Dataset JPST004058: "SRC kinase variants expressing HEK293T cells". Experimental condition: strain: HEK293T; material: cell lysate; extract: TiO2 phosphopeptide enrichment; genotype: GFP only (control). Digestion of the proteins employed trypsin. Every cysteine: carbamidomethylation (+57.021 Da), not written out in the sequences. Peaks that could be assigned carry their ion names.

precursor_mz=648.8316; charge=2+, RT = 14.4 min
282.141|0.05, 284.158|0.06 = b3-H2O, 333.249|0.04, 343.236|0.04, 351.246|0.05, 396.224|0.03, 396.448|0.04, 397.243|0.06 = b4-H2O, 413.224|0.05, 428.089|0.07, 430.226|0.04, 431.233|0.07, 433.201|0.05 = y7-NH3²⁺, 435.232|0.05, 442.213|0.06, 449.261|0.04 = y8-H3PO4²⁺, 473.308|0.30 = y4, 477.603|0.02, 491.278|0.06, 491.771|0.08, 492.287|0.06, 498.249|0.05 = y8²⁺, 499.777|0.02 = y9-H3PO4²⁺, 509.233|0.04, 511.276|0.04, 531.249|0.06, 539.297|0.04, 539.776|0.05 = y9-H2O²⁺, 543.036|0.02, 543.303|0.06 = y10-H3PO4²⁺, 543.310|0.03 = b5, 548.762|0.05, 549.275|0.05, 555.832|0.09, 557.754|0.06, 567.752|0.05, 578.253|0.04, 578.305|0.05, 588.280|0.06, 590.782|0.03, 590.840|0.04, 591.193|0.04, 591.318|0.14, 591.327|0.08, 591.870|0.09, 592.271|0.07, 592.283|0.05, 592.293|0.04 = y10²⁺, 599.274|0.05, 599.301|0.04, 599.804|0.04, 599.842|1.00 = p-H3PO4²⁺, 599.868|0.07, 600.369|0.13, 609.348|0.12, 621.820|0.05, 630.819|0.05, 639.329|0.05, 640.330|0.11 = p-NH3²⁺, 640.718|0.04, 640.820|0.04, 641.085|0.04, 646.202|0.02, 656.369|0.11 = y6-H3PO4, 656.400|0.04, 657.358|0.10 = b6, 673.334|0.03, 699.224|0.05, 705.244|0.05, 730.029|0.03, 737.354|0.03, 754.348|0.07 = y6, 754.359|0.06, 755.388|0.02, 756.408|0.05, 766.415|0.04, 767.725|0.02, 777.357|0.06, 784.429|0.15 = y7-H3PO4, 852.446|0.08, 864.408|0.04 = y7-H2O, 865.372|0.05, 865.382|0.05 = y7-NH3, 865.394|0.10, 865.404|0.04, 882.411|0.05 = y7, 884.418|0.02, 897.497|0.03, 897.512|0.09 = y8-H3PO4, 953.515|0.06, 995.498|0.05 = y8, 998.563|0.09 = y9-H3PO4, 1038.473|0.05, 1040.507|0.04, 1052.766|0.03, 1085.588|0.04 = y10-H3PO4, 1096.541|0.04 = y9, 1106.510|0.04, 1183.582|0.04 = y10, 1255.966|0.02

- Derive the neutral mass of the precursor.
  1295.649 Da, found by subtracting 1.00728 from the m/z and multiplying the difference by 2.

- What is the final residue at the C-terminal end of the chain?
  Lysine [K].

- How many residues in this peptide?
  It contains 11 residues.

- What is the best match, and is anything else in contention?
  {"LSTIQNS[Phospho]PTKK": "secure"}

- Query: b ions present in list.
  b5 and b6.